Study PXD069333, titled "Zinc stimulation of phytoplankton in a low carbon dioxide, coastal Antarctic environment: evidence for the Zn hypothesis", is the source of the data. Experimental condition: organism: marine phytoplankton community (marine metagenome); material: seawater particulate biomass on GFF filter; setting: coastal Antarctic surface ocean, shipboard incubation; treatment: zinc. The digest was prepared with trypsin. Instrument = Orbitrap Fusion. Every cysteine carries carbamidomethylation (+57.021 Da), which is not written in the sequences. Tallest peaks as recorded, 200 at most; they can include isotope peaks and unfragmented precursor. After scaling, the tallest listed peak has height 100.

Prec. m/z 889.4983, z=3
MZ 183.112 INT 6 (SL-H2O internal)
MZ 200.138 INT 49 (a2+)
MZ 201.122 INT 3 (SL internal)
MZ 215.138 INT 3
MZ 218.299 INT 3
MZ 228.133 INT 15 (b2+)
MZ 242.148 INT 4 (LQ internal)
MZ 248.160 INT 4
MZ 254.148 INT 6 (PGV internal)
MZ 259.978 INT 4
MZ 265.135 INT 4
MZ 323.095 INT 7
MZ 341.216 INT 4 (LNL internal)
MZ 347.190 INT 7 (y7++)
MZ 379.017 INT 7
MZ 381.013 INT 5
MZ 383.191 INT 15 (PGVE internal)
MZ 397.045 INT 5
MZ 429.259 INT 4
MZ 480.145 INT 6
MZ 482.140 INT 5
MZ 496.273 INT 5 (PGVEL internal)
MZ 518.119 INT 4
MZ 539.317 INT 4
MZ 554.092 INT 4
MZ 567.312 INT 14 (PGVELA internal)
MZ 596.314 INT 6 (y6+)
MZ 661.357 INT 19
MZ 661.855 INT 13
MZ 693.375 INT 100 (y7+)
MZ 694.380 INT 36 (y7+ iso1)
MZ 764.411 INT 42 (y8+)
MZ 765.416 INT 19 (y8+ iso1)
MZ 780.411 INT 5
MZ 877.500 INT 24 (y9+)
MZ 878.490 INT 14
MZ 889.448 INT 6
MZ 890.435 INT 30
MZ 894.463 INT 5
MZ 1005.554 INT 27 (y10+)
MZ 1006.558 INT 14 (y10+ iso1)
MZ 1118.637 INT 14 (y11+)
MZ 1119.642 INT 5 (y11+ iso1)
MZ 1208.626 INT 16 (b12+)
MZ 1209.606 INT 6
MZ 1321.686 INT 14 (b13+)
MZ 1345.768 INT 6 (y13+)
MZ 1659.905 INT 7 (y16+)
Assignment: NIPGVELANVNSLNLLQLAPGGHLGR (90%)
Mass error: +2.5 ppm | Explained intensity: 73% | Backbone bonds with an ion: 10 of 25